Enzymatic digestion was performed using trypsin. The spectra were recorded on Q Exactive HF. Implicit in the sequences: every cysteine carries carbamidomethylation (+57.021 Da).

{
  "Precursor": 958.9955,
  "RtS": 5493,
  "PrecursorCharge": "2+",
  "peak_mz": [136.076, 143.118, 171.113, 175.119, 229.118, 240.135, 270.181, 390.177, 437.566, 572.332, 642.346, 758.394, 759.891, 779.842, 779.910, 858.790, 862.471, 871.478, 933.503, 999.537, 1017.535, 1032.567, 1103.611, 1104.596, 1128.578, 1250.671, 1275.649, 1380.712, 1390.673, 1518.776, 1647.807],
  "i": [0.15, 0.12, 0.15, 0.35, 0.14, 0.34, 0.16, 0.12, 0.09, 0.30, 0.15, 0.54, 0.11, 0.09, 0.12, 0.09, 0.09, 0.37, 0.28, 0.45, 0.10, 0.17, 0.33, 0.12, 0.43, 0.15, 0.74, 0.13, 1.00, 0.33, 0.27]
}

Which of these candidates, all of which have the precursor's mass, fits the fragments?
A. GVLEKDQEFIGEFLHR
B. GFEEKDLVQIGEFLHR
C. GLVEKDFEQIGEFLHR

Which one? C, GLVEKDFEQIGEFLHR.

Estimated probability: 99%
What each peak is: 175.119 = y1 +R, 572.332 = y4 +FLH, 758.394 = y6 +GE, 871.478 = y7 +I, 999.537 = y8 +Q, 1128.578 = y9 +E, 1275.649 = y10 +F, 1390.673 = y11 +D, 1518.776 = y12 +K, 759.891 = y12++, 1647.807 = y13 +E, 171.113 = b2 +GL, 270.181 = b3 +V, 642.346 = b6 +EKD, 143.118 = a2, 229.118 = internal-VE